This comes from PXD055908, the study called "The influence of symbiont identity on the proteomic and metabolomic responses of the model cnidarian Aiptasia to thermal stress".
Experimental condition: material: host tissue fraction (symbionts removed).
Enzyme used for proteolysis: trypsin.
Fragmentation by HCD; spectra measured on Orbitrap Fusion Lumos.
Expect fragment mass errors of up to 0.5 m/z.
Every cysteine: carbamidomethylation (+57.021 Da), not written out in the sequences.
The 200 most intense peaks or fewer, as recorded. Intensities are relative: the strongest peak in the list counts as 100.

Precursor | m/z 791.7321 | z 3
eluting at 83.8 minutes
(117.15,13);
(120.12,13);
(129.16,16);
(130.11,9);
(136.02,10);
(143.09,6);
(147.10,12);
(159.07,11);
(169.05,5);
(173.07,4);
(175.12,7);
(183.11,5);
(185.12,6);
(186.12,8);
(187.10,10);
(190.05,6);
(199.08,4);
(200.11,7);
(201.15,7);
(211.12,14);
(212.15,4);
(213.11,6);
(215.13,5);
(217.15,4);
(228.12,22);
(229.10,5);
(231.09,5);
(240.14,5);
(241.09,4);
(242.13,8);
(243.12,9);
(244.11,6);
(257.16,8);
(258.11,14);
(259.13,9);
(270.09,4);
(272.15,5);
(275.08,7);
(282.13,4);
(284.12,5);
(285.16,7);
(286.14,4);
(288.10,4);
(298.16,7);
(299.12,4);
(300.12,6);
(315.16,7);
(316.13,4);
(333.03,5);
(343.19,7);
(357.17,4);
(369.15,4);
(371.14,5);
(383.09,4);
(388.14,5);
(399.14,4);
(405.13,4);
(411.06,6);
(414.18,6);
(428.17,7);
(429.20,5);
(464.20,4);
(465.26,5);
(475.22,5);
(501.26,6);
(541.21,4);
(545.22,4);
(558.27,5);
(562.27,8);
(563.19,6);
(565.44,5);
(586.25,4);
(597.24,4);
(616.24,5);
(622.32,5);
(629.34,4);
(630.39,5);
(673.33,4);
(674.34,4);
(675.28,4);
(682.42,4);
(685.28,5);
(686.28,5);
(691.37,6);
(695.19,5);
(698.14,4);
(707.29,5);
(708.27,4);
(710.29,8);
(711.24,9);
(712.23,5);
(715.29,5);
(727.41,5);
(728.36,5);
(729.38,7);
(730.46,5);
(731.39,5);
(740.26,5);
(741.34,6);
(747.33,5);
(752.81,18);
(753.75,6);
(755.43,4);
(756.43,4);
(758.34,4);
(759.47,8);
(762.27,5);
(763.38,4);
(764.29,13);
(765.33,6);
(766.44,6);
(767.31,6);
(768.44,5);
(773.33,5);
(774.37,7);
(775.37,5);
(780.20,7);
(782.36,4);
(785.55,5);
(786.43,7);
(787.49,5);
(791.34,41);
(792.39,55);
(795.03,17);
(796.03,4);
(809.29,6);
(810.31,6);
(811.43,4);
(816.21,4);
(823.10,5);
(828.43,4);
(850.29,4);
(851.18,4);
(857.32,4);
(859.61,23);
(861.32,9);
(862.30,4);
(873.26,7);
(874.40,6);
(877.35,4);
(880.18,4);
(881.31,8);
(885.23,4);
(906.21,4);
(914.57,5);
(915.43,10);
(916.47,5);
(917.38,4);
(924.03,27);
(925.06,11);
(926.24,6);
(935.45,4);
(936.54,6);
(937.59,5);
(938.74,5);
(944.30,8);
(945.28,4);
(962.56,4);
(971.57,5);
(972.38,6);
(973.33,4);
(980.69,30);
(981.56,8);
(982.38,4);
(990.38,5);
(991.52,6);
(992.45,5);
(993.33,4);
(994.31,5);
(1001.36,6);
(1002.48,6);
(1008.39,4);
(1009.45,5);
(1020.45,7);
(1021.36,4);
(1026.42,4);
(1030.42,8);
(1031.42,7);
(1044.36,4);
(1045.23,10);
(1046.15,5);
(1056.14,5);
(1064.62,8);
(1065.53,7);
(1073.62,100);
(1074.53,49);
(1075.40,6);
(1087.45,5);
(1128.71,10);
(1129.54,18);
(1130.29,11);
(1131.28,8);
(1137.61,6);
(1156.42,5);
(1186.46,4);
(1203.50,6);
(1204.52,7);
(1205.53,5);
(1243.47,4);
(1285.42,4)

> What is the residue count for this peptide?
Its length is 21 residues.

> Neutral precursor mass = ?
That works out to 2372.174 Da: (m/z − 1.00728) × 3.

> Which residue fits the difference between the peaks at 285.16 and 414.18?
The gap is 129.02, which matches glutamate (E), residue mass 129.04.

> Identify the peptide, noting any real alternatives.
VQGELEEAEERIEGLESSLQK (confidence 99%)

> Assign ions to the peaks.
1073.62	y19^2+
980.69	y17^2+
924.03	y16^2+
859.61	y15^2+
228.12	b2
795.03	y14^2+
129.16	y1-18
211.12	b2-17
258.11	y2-17
147.10	y1
1045.23	y18^2+
1128.71	y20-18^2+
861.32	y8
285.16	b3
414.18	b4
691.37	y6
862.30	y8 isotope

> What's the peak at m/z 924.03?
Assignment for m/z 924.03: y16^2+, i.e. the last 16 residues (EEAEERIEGLESSLQK), charge 2+.

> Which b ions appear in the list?
b2, b3 and b4.

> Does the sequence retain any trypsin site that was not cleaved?
The number of missed sites is 1: after R11.

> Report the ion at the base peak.
For m/z 1073.62, the assignment is y19^2+: the last 19 residues (GELEEAEERIEGLESSLQK), charge 2+.